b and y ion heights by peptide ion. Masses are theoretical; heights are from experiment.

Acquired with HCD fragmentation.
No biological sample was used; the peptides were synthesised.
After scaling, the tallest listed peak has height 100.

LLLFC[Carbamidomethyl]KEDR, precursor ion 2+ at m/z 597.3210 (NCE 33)
[1080.551, 11] "y8"
[1019.523, 3] "b8"
[967.467, 92] "y7"
[854.383, 100] "y6"
[707.314, 67] "y5"
[547.283, 23] "y4"
[540.779, 25] "y8++"
[484.237, 79] "y7++"
[427.695, 42] "y6++"
[419.188, 14] "y3"
[354.161, 17] "y5++"
[340.259, 15] "b3"
[290.146, 20] "y2"
[227.175, 94] "b2"
[175.119, 43] "y1"

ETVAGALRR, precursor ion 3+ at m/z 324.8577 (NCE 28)
[643.400, 3] "y6"
[572.363, 2] "y5"
[444.304, 1] "y3"
[422.262, 6] "y8++"
[371.738, 41] "y7++"
[322.204, 100] "y6++"
[286.685, 30] "y5++"
[258.174, 1] "y4++"
[231.098, 1] "b2"
[175.119, 11] "y1"

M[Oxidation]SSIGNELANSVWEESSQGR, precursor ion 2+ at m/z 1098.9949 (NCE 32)
[1762.799, 38] "y16"
[1591.735, 19] "y14"
[1462.692, 36] "y13"
[1349.608, 73] "y12"
[1278.571, 49] "y11"
[1164.528, 46] "y10"
[1077.496, 33] "y9"
[978.428, 100] "y8"
[792.348, 42] "y7"
[735.298, 14] "b7"
[663.306, 34] "y6"
[606.255, 7] "b6"
[534.263, 48] "y5"
[447.231, 23] "y4"
[360.199, 13] "y3"
[322.107, 16] "b3"
[235.075, 66] "b2"
[232.140, 20] "y2"
[175.119, 17] "y1"

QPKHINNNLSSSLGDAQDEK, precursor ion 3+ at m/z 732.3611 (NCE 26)
[1249.591, 3] "y12"
[1136.507, 67] "y11"
[1049.475, 37] "y10"
[962.443, 23] "y9"
[875.411, 27] "y8"
[762.326, 100] "y7"
[717.378, 8] "b13++"
[705.305, 14] "y6"
[660.836, 3] "b12++"
[617.320, 3] "b11++"
[590.278, 15] "y5"
[573.804, 7] "b10++"
[530.288, 13] "b9++"
[519.241, 3] "y4"
[473.746, 3] "b8++"
[438.209, 3] "y8++"
[391.182, 6] "y3"
[276.155, 7] "y2"
[147.113, 5] "y1"